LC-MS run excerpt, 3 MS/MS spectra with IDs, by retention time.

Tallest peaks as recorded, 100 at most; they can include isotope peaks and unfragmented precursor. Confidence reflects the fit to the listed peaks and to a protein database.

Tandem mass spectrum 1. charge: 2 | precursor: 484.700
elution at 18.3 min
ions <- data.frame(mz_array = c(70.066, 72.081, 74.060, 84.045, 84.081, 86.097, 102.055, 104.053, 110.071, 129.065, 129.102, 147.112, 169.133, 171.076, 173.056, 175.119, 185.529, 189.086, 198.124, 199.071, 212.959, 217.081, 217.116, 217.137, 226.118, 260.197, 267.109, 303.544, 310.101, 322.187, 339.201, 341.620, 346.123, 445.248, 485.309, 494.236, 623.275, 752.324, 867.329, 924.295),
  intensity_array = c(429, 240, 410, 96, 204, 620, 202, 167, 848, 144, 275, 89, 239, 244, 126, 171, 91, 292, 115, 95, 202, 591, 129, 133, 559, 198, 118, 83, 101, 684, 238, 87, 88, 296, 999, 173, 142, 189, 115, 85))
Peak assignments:
- a1, 74.060
- imm. E-H2O, 84.045
- imm. E, 102.055
- y1, 175.119
- a2, 189.086
- b2-H2O, 199.071
- b2, 217.081
- y2, 322.187
- b3, 346.123
- y4, 494.236
- y5, 623.275
- y6, 752.324
Sequence: TDEEGDFR (prob. 99%)

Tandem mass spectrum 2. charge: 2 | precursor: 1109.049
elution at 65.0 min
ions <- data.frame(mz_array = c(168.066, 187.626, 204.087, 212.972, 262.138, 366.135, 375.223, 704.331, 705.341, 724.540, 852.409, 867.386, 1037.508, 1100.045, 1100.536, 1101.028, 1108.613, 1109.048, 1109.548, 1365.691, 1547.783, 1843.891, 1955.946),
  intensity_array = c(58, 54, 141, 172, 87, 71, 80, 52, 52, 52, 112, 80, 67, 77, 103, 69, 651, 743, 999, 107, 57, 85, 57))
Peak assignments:
- y2, 262.138
- y3, 375.223
- y6, 705.341
- y7, 852.409
- b9, 1037.508
- parent-H2O++, 1100.045
- parent++, 1109.048
- parent++ isotope, 1109.548
- b13, 1365.691
- b18, 1955.946
Sequence: RANNTFYGLSAGIFTNDIDK (prob. 90%)

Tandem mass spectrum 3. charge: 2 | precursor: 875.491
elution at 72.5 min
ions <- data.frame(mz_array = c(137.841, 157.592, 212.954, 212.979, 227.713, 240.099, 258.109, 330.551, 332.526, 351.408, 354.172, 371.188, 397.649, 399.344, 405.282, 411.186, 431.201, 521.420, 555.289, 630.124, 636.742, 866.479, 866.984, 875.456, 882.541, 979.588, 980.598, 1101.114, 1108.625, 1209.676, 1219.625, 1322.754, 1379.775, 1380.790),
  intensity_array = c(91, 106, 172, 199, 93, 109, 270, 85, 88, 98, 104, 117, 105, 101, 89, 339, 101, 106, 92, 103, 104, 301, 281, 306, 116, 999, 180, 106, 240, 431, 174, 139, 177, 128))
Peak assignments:
- b2-H2O, 240.099
- b2, 258.109
- b3, 371.188
- b4-NH3, 411.186
- parent-H2O++, 866.479
- parent-H2O++ isotope, 866.984
- y8, 882.541
- y9, 979.588
- y9 isotope, 980.598
- y10, 1108.625
- y11, 1209.676
- y12, 1322.754
- y13, 1379.775
- y13 isotope, 1380.790
Sequence: QELGITEPPLRVEGLV (prob. 90%)

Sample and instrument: Organism of origin: Bos taurus. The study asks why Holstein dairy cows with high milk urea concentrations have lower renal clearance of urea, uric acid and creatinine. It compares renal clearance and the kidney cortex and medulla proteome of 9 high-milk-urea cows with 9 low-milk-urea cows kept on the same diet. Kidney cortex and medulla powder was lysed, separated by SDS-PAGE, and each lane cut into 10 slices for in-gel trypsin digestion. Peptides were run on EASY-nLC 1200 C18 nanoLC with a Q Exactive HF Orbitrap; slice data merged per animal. Proteins were proteolysed with trypsin. Instrument = Q Exactive HF.